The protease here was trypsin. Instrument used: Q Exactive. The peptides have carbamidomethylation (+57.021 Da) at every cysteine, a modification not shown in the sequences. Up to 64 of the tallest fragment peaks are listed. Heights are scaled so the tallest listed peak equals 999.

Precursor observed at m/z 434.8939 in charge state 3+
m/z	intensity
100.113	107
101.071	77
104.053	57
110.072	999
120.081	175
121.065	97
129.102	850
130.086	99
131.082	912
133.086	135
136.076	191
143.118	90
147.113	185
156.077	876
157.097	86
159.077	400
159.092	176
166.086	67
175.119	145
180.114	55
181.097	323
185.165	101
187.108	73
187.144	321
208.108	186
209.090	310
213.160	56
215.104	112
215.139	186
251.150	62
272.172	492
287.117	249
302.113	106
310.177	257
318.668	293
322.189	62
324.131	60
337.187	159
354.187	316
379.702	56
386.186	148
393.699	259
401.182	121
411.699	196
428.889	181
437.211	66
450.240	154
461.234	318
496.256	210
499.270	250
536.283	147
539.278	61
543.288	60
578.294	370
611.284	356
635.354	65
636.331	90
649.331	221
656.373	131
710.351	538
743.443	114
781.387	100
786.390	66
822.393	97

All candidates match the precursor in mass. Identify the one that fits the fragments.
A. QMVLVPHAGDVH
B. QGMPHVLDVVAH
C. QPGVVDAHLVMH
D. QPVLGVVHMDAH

QPGVVDAHLVMH, choice C. Matched b and y ions stand at 1 for A, 1 for B, 11 for C and 2 for D.

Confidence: very high
Peak identities: imm H = 110.072; y1 = 156.077; GV-CO internal = 129.102; b6-H2O = 578.294; y8(2+) = 461.234; y6(2+) = 354.187; b2-NH3 = 209.090; y5(2+) = 318.668; b8-H2O(2+) = 393.699; y4 = 499.270; y2 = 287.117; b7-H2O = 649.331; y7(2+) = 411.699; b2-H2O = 208.108; prec-H2O(3+) = 428.889; b9-H2O(2+) = 450.240; y3 = 386.186; VD internal = 215.104; LV-CO internal = 185.165; y7 = 822.393; y5 = 636.331; GV internal = 157.097; a1 = 101.071; VD-CO internal = 187.108; b8-H2O = 786.390; DAHL internal = 437.211; AHL internal = 322.189; HL internal = 251.150; y10(2+) = 539.278; DAH internal = 324.131; imm M = 104.053; LV internal = 213.160